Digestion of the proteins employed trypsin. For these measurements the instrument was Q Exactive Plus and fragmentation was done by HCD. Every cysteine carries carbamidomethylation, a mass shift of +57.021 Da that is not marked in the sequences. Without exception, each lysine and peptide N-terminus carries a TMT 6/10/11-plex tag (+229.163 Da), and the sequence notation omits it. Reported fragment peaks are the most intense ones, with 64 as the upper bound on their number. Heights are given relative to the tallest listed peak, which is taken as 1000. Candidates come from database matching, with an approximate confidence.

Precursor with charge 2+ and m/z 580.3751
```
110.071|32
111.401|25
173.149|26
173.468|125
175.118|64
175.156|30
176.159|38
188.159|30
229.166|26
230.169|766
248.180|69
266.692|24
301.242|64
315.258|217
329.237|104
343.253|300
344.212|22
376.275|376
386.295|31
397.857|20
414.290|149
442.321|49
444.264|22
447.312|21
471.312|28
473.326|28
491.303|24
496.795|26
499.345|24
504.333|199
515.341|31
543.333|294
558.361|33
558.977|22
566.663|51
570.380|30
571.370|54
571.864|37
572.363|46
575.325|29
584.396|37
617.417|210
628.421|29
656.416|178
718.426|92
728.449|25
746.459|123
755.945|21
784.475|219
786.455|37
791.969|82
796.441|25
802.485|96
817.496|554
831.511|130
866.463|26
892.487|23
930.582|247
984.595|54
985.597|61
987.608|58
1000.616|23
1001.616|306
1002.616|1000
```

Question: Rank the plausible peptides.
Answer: VIGAVDK
Estimated confidence: 99%
Alternatives: -

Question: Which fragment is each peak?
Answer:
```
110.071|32 none
111.401|25 none
173.149|26 none
173.468|125 none
175.118|64 none
175.156|30 none
176.159|38 none
188.159|30 none
229.166|26 none
230.169|766 whole tag
248.180|69 none
266.692|24 none
301.242|64 a1
315.258|217 none
329.237|104 b1
343.253|300 none
344.212|22 none
376.275|376 y1
386.295|31 none
397.857|20 none
414.290|149 none
442.321|49 b2
444.264|22 none
447.312|21 none
471.312|28 none
473.326|28 none
491.303|24 y2
496.795|26 none
499.345|24 b3
504.333|199 none
515.341|31 none
543.333|294 none
558.361|33 none
558.977|22 none
566.663|51 none
570.380|30 b4
571.370|54 p-H2O(2+)
571.864|37 p-NH3(2+)
572.363|46 y3-H2O
575.325|29 none
584.396|37 none
617.417|210 none
628.421|29 none
656.416|178 none
718.426|92 y5
728.449|25 none
746.459|123 none
755.945|21 none
784.475|219 b6
786.455|37 none
791.969|82 none
796.441|25 none
802.485|96 none
817.496|554 none
831.511|130 y6
866.463|26 none
892.487|23 none
930.582|247 none
984.595|54 none
985.597|61 none
987.608|58 none
1000.616|23 none
1001.616|306 none
1002.616|1000 none
```

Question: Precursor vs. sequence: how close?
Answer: Calculation gives m/z 580.3762, hence an error of -1.9 ppm.